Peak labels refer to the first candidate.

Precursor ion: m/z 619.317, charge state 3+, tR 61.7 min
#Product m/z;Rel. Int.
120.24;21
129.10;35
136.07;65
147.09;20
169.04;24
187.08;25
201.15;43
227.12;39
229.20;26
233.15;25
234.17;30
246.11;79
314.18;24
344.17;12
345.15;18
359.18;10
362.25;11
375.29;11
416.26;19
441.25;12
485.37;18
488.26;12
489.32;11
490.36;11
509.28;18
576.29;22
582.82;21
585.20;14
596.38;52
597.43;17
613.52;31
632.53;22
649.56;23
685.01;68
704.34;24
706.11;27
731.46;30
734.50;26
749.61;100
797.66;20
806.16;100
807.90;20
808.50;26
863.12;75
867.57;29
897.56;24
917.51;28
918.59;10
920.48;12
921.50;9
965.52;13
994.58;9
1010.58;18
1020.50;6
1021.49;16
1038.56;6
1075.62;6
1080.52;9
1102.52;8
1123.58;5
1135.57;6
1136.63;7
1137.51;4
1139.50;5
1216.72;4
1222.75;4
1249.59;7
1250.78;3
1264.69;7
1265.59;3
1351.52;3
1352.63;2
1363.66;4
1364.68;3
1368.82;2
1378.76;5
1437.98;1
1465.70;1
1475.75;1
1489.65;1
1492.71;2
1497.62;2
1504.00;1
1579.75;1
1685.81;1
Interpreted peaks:
mz,ion
120.24,immonium F
129.10,y1-H2O+
136.07,immonium Y
147.09,y1+
229.20,b2-NH3+
234.17,y2+
246.11,b2+
344.17,y3-H2O+
345.15,y3-NH3+
359.18,b3+
362.25,y3+
441.25,y7-H2O++
488.26,b4+
509.28,y4+
613.52,parent-H2O+++
649.56,y10++
685.01,y11++
749.61,y12++
806.16,y13++
863.12,y14++
1368.82,y11+
1497.62,y12+
Proposed peptide: MNIEALRENLYFQSK
ID confidence: 0.99
Mods: none
Theoretical neutral mass: 1854.9298 Da
Intensity explained: 47%
Bond coverage: 9 of 14
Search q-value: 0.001
Protein: Alpha-catulin (CTNNAL1, Q9UBT7)
Protein's organism: Homo sapiens
Measured neutral mass: 1854.929 Da
Order taken from the database: L6-Y11

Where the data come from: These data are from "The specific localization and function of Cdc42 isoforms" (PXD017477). Sample species: Homo sapiens. Sample conditions: strain: HEK; material: cell lysate; extract: GFP-Trap immunoprecipitation, on-bead trypsin/LysC digest; time: 2 days after transfection. The protease used was trypsin. The mass spectrometer used was Orbitrap Fusion, with HCD as the fragmentation method. Expect fragment mass errors of up to 0.5 m/z.